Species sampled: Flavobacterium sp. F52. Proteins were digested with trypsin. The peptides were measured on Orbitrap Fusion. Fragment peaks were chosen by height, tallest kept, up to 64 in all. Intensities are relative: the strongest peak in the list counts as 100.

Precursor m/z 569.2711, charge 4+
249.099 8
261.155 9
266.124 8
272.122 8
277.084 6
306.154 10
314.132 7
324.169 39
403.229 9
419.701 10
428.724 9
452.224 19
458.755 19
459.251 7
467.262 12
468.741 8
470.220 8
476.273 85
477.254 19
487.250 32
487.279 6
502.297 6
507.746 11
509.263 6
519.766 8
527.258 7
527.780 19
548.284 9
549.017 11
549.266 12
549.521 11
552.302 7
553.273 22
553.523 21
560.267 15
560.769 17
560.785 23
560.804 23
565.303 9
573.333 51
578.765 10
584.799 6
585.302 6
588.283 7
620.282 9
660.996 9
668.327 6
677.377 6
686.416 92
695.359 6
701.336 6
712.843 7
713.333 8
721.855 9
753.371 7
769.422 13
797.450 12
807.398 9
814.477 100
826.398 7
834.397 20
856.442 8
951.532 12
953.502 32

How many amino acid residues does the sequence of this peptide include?
20 residues in total.

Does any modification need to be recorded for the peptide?
Yes, this peptide has oxidation on M1.

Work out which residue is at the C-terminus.
Lysine, written K.

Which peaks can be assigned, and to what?
y2 +NK (261.155) | y4 +PE (487.250) | y7 +GPK (769.422) | y8 +S (856.442) | y8^2 (428.724) | y9 +P (953.502) | y9^2 (477.254) | y10^2 +T (527.780) | y11^2 +N (584.799) | y12^3 +W (452.224) | y15^2 +PES (834.397) | b2 +M(ox)E (277.084) | y4-NH3 (470.220) | y6-NH3 (695.359) | y9-NH3^2 (468.741) | y13-NH3^2 (712.843) | b3-CH4SO (314.132) | p-CH4SO^4 (553.273) | PSGPK internal (467.262) | p-CH4SO^4+i (553.523) | y11^2+i (585.302)

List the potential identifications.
{"M(ox)ETTKPESWNTPSGPKPENK": "very high, 99%"}
Probable second peptide in the scan: SVHQIAVVER, 2+, precursor 569.32. Ions: y3 (403.229) | y4 (502.297) | b5 (565.303) | y5 (573.333) | y6 (686.416) | y7 (814.477) | y8 (951.532)